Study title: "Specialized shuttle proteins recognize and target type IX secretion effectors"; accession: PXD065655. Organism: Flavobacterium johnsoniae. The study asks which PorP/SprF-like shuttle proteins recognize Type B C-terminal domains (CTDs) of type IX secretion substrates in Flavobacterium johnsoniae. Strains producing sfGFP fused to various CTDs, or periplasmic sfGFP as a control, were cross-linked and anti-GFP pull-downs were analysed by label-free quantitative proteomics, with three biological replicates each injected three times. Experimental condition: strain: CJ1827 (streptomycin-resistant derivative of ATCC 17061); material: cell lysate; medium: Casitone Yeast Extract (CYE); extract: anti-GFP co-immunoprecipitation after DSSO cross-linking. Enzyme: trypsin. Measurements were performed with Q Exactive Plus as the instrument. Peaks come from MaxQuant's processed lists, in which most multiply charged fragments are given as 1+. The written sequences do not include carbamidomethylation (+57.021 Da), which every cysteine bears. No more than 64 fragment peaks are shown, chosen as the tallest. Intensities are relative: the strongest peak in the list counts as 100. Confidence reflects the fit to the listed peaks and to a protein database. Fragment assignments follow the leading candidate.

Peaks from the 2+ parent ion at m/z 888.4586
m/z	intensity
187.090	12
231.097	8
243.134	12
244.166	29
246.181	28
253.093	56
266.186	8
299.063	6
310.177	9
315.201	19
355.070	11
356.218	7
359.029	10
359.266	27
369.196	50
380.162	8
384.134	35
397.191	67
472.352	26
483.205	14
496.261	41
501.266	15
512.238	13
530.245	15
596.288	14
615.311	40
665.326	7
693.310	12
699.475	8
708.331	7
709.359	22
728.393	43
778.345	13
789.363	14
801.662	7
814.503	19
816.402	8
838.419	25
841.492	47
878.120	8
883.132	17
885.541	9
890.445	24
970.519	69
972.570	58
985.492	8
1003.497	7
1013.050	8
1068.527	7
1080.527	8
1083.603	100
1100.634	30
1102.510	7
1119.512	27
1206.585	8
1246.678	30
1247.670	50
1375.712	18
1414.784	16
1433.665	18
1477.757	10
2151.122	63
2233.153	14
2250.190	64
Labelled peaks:
mz,ion
244.166,y2+
315.201,y3+
501.266,y5+
615.311,y6+
728.393,y7+
970.519,y9+
1083.603,y10+
1246.678,y11+
1375.712,y12+
530.245,b5+
693.310,b6+
512.238,b5-H2O+
356.218,int LEL
Sequence: GLETEYLELINGEAPK
Assignment confidence: 99%
Bonds covered: 9 of 15
Protein match: GlcNAc-PI de-N-acetylase (SAMN05444388_11021, A0A1M5SIW9)
Measured neutral mass: 1774.903 Da
Order not fixed by the main ion series: G1-T4, E8-L9, G12-E13, P15-K16